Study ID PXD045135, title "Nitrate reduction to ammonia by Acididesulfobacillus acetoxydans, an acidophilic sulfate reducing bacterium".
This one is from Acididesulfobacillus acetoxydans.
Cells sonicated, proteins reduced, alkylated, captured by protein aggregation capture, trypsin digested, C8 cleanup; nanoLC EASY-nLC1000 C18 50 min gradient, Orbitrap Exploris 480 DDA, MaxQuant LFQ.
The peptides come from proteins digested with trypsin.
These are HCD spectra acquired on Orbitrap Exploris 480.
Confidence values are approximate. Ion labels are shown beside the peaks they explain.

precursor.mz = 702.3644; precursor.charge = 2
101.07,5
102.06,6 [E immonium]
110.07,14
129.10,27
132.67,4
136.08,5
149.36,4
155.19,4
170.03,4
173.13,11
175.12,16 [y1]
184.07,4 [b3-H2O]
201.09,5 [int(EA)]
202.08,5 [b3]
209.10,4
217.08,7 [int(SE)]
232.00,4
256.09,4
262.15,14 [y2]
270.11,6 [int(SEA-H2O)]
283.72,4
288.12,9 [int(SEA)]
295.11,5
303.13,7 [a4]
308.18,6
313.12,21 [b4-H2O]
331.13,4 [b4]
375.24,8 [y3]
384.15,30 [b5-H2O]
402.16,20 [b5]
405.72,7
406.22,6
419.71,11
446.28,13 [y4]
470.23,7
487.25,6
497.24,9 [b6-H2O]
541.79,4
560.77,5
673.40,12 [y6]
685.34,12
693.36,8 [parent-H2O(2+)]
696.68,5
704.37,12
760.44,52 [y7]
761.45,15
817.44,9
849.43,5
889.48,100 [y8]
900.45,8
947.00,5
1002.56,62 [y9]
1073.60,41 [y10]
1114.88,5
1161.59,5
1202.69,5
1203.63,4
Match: GGSEAIESNIALSR
Assignment confidence: confident
Formula: C57H98N18O23; Calculated monoisotopic mass: 1402.7052 Da; Bond coverage: 10 of 13; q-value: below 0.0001; Protein match: Gamma-glutamyl phosphate reductase (proA, A0A8S0WG84); Protein positions: 147-160; Protein's organism: Acididesulfobacillus acetoxydans; Measured neutral mass: 1402.714 Da; Stretches of unproven order: G1-S3, N9-I10